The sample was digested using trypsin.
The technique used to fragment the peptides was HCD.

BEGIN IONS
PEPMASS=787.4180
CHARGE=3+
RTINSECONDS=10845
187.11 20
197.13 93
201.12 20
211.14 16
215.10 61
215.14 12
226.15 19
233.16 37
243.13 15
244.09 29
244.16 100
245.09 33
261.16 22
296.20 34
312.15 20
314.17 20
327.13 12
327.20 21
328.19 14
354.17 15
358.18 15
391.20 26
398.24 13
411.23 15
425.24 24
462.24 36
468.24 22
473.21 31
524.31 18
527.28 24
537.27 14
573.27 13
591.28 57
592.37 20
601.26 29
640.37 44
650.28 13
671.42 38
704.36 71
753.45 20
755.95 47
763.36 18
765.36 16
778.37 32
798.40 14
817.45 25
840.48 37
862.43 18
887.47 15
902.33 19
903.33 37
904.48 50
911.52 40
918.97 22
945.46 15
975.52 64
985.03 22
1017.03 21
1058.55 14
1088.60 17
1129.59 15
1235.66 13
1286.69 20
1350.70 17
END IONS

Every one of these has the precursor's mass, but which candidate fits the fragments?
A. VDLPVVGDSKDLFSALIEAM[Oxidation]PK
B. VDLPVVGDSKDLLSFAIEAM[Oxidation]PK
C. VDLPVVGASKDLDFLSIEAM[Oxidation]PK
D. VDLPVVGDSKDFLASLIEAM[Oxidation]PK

Pick D, VDLPVVGDSKDFLASLIEAM[Oxidation]PK. b and y ion matches: 15 for A, 13 for B, 12 for C and 17 for D.

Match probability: 99%
Fragment ions: 187.11 -> a2, 215.10 -> b2, 226.15 -> y2-H2O, 244.16 -> y2, 296.20 -> PVV internal, 314.17 -> IEA internal, 327.20 -> y3-CH4SO, 328.19 -> b3, 391.20 -> y3, 398.24 -> y4-CH4SO, 425.24 -> b4, 462.24 -> y4, 468.24 -> PVVGD internal, 524.31 -> b5, 527.28 -> y5-CH4SO, 573.27 -> y5-H2O, 591.28 -> y5, 640.37 -> y6-CH4SO, 704.36 -> y6, 753.45 -> y7-CH4SO, 817.45 -> y7, 840.48 -> y8-CH4SO, 904.48 -> y8, 911.52 -> y9-CH4SO, 918.97 -> y17++, 975.52 -> y9, 985.03 -> y19-CH4SO++, 1017.03 -> y19++, 1088.60 -> y10, 1235.66 -> y11, 1286.69 -> y12-CH4SO, 1350.70 -> y12